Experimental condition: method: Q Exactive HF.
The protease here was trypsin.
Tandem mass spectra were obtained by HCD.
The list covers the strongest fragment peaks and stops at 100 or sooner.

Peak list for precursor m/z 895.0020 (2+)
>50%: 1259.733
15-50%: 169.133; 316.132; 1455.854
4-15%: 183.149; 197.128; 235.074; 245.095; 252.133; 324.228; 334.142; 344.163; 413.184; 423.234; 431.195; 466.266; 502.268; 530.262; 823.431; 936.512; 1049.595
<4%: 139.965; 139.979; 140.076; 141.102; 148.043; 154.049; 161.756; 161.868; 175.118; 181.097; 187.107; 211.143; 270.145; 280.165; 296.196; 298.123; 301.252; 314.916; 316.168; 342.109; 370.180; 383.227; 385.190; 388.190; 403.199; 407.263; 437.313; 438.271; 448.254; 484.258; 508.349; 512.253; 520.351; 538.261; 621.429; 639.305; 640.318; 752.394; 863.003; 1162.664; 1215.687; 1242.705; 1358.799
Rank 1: VSM(+15.99)PVPILLAITDFTR
Confidence: 99%
Mods: oxidation on M3
Calculated mass: 1787.9855 Da
Explained intensity: 86%
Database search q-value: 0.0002
Protein match: Adenylyl-sulfate kinase (PANT1444_LOCUS11731, A0A7S0HQZ9)
Location: 487-502
Stretches of unproven order: V1-S2, P6-I7, F14-T15
Fragment matches: 169.133: int(PV-28) | 175.118: y1 | 183.149: int(PI-28) | 187.107: b2 | 197.128: int(PV) | 211.143: int(PI) | 235.074: int(SM(+15.99)) | 245.095: int(M(+15.99)P) | 270.145: b3-64 | 316.132: b3-18 | 324.228: int(PIL) | 334.142: b3 | 344.163: int(M(+15.99)PV) | 403.199: a4 | 407.263: int(PVPI) | 413.184: b4-18 | 423.234: y3 | 431.195: b4 | 437.313: int(PILL) | 466.266: b5-64 | 502.268: a5 | 508.349: int(PILLA) | 512.253: b5-18 | 520.351: int(PVPIL) | 530.262: b5 | 538.261: y4 | 621.429: int(PILLAI) | 639.305: y5 | 752.394: y6 | 823.431: y7 | 863.003: precursor-64^2+ | 936.512: y8 | 1049.595: y9 | 1242.705: y11-17 | 1259.733: y11 | 1358.799: y12 | 1455.854: y13